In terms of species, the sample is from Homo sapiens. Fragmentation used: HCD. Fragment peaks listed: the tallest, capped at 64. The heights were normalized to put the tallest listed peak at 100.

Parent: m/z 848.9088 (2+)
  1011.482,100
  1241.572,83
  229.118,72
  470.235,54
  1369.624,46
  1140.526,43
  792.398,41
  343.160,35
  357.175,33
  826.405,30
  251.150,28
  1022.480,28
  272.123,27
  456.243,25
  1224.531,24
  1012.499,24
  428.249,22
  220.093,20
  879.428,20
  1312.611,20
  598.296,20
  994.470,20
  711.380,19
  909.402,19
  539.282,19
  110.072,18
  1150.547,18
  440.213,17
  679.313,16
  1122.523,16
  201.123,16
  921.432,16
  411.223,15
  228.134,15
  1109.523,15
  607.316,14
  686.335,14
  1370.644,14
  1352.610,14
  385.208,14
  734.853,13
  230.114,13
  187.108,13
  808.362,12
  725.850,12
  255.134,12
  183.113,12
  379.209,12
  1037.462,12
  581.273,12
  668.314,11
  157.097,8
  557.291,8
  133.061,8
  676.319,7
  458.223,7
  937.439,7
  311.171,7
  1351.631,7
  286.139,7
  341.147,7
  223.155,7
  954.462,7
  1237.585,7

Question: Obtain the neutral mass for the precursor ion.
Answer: 1695.803 Da, i.e. (m/z − 1.00728) × 2.

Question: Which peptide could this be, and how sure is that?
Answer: LDVGATEGQDLQHISN 0.99

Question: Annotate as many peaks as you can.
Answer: 110.072 H immonium; 133.061 y_1; 157.097 int VG; 201.123 a_2; 220.093 y_2; 223.155 int HI-CO; 228.134 int VGA; 229.118 b_2; 230.114 int GAT; 251.150 int HI; 272.123 int DVG; 343.160 int DVGA; 357.175 int QDL; 379.209 int LQH; 385.208 b_4; 428.249 a_5; 456.243 b_5; 470.235 y_4; 539.282 b_6-H2O; 557.291 b_6; 581.273 y_5-NH3; 598.296 y_5; 676.319 y_13-H2O²⁺; 686.335 b_7; 711.380 y_6; 725.850 y_14-H2O²⁺; 734.853 y_14²⁺; 826.405 y_7; 937.439 y_8-NH3; 954.462 y_8; 1011.482 y_9; 1122.523 y_10-H2O; 1140.526 y_10; 1241.572 y_11; 1312.611 y_12; 1351.631 y_13-H2O; 1352.610 y_13-NH3; 1369.624 y_13

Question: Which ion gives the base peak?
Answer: Assignment for m/z 1011.482: y_9, i.e. the last 9 residues (GQDLQHISN), charge 1+.